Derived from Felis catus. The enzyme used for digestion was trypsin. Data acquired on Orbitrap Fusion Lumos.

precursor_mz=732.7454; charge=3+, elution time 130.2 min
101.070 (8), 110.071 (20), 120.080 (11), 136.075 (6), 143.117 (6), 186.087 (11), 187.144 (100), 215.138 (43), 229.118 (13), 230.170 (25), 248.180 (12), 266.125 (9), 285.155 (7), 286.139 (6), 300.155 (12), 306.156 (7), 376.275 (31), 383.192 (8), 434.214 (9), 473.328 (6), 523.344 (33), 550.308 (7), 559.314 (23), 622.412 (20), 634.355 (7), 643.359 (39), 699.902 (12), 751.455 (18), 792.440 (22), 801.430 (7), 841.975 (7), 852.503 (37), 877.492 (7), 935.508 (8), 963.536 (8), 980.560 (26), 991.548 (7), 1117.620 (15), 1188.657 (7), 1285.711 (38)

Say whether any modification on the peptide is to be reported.
Yes, report a TMT 6/10/11-plex tag on K18.

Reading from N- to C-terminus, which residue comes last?
Lysine, symbol K.

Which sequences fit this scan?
{"TLLDAVANLPAHQTEVFK[TMT6plex]": 0.99}

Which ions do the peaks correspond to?
187.14  a(2)
215.14  b(2)
643.36  y(9)²⁺
1285.71  y(9)
852.50  y(5)
523.34  y(2)
376.28  y(1)
980.56  y(6)
230.17  intact tag
559.31  y(7)²⁺
792.44  y(12)²⁺
622.41  y(3)
110.07  imm H
751.46  y(4)
1117.62  y(7)
229.12  internal LD
300.16  internal LDA
699.90  y(10)²⁺
186.09  internal AN
120.08  imm F
266.13  internal HQ
434.21  internal PAHQ
101.07  imm Q
963.54  y(6)-NH3
1188.66  y(8)
285.16  internal VAN
306.16  internal PAH
841.98  y(13)²⁺
991.55  y(16)²⁺
634.36  y(9)-H2O²⁺
877.49  y(14)²⁺
550.31  y(7)-H2O²⁺
286.14  internal DAV

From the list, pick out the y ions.
y1, y2, y3, y4, y5, y6, y7, y8, y9, y10, y12, y13, y14 and y16.